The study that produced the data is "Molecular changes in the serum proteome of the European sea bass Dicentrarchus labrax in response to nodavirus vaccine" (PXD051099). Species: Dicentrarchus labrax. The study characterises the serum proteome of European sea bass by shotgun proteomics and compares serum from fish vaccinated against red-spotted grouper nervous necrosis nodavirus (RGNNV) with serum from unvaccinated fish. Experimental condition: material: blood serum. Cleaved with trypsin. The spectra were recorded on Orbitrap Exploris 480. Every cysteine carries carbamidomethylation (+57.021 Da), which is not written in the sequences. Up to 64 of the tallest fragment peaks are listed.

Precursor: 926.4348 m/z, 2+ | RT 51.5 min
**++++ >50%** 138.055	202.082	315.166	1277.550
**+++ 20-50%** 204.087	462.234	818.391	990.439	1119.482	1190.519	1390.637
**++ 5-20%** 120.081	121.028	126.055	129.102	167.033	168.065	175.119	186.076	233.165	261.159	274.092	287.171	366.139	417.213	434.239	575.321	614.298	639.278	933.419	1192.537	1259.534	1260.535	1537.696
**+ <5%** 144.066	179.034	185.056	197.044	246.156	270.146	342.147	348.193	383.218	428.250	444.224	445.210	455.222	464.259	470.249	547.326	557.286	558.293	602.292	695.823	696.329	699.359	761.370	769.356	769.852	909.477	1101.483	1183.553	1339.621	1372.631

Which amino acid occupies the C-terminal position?
R = arginine.

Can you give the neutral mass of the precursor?
1850.855 Da, where the mass equals 2 times (m/z − 1.00728).

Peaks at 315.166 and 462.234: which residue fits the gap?
The observed gap, 147.068, agrees with the residue mass of phenylalanine (F), 147.068.

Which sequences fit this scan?
SNIFISAEGDGFGSSHAR (confidence 99%)

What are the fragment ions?
y(1)	175.119
y(2)	246.156
y(3)	383.218
y(4)	470.249
y(6)	614.298
y(7)	761.370
y(8)	818.391
y(9)	933.419
y(10)	990.439
y(11)	1119.482
y(12)	1190.519
y(13)	1277.550
y(13)++	639.278
y(14)	1390.637
y(14)++	695.823
y(15)	1537.696
y(15)++	769.356
b(2)	202.082
b(3)	315.166
b(4)	462.234
b(5)	575.321
y(11)-H2O	1101.483
y(13)-H2O	1259.534
y(13)-NH3	1260.535
y(14)-H2O	1372.631
b(2)-NH3	185.056
b(4)-H2O	444.224
b(4)-NH3	445.210
b(5)-NH3	558.293
a(3)	287.171
a(4)	434.239
a(5)	547.326
internal IF-CO	233.165
internal IF	261.159
internal FIS	348.193
immonium F	120.081
y(14)++ isotope	696.329
y(15)++ isotope	769.852

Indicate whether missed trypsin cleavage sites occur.
No site was missed.

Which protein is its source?
Complement C4B (Chido/Rodgers blood group) (LOC127366977, A0A8C4ES51), residues 960 to 977.

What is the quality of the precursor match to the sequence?
Since the calculated m/z is 926.4346, the error works out to +0.2 ppm.

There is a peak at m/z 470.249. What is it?
That peak, m/z 470.249, is y(4): the last 4 residues (SHAR), charge 1+.